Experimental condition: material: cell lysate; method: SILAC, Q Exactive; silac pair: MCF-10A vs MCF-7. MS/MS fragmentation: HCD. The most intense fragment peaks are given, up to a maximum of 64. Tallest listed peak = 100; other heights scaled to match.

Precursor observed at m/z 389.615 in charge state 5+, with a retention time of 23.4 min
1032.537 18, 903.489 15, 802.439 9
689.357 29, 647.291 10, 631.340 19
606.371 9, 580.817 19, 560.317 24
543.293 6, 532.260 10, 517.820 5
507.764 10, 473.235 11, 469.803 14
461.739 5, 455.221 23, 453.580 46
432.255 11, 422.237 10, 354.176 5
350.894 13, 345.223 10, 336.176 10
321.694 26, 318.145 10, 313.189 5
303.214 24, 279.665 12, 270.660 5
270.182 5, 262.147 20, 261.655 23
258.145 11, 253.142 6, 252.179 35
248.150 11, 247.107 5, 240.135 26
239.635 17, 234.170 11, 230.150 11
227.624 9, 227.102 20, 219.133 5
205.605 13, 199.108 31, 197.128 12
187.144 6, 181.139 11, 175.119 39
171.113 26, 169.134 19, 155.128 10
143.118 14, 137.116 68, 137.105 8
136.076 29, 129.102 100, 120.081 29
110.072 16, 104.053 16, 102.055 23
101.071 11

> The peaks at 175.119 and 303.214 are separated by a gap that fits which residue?
A gap of 128.095 fits lysine (K), residue mass 128.095.

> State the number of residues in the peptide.
The peptide is 16 residues long.

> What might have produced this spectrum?
EKNTLPTKETIEQEKR
Conf.: 99%

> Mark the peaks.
[(453.580, "y11³⁺"), (175.119, "y1"), (689.357, "y5"), (240.135, "b2-H2O"), (303.214, "y2"), (560.317, "y4"), (455.221, "b4-H2O"), (102.055, "a1"), (580.817, "y9²⁺"), (631.340, "y10²⁺"), (1032.537, "y8"), (903.489, "y7"), (101.071, "imm Q"), (473.235, "b4"), (230.150, "a2"), (258.145, "b2"), (432.255, "y3"), (336.176, "y5-H2O²⁺"), (507.764, "y8-H2O²⁺"), (802.439, "y6"), (543.293, "y4-NH3"), (354.176, "b3-H2O")]

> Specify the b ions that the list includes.
b2 and b4.

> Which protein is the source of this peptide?
Thymosin beta-10 (TMSB10, P63313), residues 25 to 40.

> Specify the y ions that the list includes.
y1, y2, y3, y4, y5, y6, y7, y8, y9, y10 and y11.